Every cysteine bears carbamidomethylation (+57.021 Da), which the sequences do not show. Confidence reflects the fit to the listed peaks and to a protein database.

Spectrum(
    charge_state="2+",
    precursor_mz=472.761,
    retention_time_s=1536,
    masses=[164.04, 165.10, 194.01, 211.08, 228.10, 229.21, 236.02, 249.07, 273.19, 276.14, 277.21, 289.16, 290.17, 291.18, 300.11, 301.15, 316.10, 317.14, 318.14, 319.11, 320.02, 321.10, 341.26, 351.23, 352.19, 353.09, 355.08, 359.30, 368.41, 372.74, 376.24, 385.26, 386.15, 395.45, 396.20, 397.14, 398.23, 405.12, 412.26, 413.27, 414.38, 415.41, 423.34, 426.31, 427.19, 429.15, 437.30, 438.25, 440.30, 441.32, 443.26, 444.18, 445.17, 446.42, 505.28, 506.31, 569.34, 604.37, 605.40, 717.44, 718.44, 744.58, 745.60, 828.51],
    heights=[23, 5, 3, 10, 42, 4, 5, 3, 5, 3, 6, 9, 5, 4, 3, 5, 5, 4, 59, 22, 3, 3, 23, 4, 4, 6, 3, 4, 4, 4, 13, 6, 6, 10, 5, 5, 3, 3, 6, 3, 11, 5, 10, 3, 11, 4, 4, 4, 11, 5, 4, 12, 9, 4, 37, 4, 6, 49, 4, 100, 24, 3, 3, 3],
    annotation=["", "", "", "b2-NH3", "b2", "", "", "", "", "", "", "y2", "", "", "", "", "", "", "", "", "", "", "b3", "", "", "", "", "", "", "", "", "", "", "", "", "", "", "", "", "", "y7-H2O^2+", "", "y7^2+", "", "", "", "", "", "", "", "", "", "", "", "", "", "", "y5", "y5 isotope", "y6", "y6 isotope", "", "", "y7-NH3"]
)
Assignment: VQISVENR, probability 45% / VQIVSENR, probability 45%
The order of two neighbouring residues is in doubt.
Observed mass: 943.507 Da

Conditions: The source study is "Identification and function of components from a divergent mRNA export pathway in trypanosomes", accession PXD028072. The sample was taken from Trypanosoma cruzi Dm28c. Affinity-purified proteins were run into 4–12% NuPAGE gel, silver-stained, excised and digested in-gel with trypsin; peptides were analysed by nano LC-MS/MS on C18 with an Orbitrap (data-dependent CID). Experimental condition: strain: Dm28c; treatment: pull-down bait TceIF4AIII. Proteins were digested with trypsin. Mass spectrometer: LTQ Orbitrap XL ETD. Fragment masses are of low resolution, good to about 0.5 m/z.